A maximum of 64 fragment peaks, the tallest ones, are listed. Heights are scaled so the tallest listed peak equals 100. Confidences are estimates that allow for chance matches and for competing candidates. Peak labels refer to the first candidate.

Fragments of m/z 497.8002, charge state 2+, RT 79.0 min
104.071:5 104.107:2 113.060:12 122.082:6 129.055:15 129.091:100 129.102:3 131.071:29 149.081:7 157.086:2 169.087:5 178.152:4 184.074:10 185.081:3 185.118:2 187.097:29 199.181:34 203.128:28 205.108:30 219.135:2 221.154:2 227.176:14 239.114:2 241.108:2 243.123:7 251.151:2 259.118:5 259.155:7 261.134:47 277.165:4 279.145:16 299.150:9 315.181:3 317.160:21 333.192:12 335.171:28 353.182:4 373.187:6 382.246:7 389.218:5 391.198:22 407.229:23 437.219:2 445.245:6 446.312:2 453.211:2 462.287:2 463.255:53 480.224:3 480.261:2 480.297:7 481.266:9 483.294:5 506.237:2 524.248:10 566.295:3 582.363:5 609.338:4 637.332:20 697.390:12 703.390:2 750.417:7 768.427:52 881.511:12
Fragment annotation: 199.181 a2, 227.176 b2, 382.246 y3, 483.294 y4, 582.363 y5, 697.390 y6, 750.417 b7, 768.427 y7, 881.511 y8
Best candidate: LLADVTHLL (prob. 0.99)
Chemical formula: C46H79N11O13
Mass error: -0.0 ppm
Backbone bonds with an ion: 7 of 8
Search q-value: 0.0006
Taxon: Homo sapiens

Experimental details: Source organism: Homo sapiens. Sample conditions: strain: HCT116; material: colon cancer cells. No protease was added before measurement. Recorded on Orbitrap Fusion Lumos.